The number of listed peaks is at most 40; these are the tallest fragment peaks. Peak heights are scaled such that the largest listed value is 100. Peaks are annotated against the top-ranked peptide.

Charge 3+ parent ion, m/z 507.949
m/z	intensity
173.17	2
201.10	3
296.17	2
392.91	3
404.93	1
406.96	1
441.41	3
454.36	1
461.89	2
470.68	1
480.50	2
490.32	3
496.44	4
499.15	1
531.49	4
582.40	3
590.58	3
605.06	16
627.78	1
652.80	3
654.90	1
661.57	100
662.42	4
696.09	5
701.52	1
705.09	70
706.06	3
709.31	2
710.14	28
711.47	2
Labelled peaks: 582.40 is y4; 710.14 is y5 +Q; 531.49 is y8++ +HDV; 605.06 is y9++ +F; 661.57 is y10++ +L; 441.41 is y10+++; 705.09 is y11++ +S; 201.10 is b2 +LS; 696.09 is y11-H2O++; 173.17 is a2
First choice: LSLFHDVQQWLK(+8)
Confidence: confident, 99%
PTMs: a heavy SILAC label on K12; Share of listed intensity explained: 85%; Cleavages seen: 6 of 11; Protein match: YhaN AAA domain-containing protein (NWMN_1735, A0A0H3K8Z9); Protein positions: 656-667; Species: Staphylococcus aureus; Measured neutral mass: 1520.825 Da; Order taken from the database: H5-V7, Q9-K12

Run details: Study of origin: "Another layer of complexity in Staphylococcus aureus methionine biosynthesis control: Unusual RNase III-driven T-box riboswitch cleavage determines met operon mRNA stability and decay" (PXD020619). Organism: Staphylococcus aureus subsp. aureus str. Newman. Digestion protease: trypsin. Acquired with CID fragmentation. MS2 resolution: low (0.5 m/z tolerance).